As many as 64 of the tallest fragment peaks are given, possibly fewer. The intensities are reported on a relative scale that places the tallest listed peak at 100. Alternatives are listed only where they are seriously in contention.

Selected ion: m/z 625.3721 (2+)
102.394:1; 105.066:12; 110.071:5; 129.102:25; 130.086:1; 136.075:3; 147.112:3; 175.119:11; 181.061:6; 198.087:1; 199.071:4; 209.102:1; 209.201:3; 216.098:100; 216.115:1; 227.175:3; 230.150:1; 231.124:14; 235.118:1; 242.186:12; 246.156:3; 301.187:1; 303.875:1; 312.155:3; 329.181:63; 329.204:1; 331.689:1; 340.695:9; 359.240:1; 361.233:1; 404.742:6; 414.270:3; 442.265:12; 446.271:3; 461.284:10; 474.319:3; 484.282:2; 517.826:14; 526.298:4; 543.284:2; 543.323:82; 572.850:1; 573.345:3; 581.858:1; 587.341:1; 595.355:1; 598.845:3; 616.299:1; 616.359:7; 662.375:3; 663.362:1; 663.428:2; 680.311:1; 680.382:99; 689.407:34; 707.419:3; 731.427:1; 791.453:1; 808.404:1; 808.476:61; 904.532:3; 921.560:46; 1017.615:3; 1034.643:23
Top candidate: SQILKHPSLAR (confident, 99%)
PTMs: none | Chemical formula: C55H96N18O15 | Intensity explained: 86% | Bond coverage: 10 of 10 | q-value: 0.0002 | Organism: Homo sapiens | Precursor neutral mass: 1248.730 Da
Peaks accounted for: 110.071 -> imm(H), 175.119 -> y1, 198.087 -> b2-H2O, 199.071 -> b2-NH3, 216.098 -> b2, 227.175 -> internal IL, 235.118 -> internal HP, 242.186 -> internal LK, 246.156 -> y2, 301.187 -> a3, 312.155 -> b3-NH3, 329.181 -> b3, 331.689 -> y6-H2O 2+, 340.695 -> y6 2+, 359.240 -> y3, 404.742 -> y7 2+, 414.270 -> a4, 442.265 -> b4, 446.271 -> y4, 461.284 -> y8 2+, 517.826 -> y9 2+, 526.298 -> y5-NH3, 543.323 -> y5, 572.850 -> y10-H2O 2+, 573.345 -> y10-NH3 2+, 581.858 -> y10 2+, 662.375 -> y6-H2O, 663.362 -> y6-NH3, 680.382 -> y6, 689.407 -> b6-H2O, 707.419 -> b6, 791.453 -> y7-NH3, 808.476 -> y7, 904.532 -> y8-NH3, 921.560 -> y8, 1017.615 -> y9-NH3, 1034.643 -> y9

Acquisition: Sample from Homo sapiens. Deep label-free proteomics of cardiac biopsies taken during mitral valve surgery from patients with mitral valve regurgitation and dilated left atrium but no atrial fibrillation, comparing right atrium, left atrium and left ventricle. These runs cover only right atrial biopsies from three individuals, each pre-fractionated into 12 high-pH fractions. The sample: material: right atrium biopsy; clinical group: mitral valve regurgitation; fraction: 11. Proteins were digested with trypsin. Mass spectrometer: Q Exactive. Fragmentation method: HCD.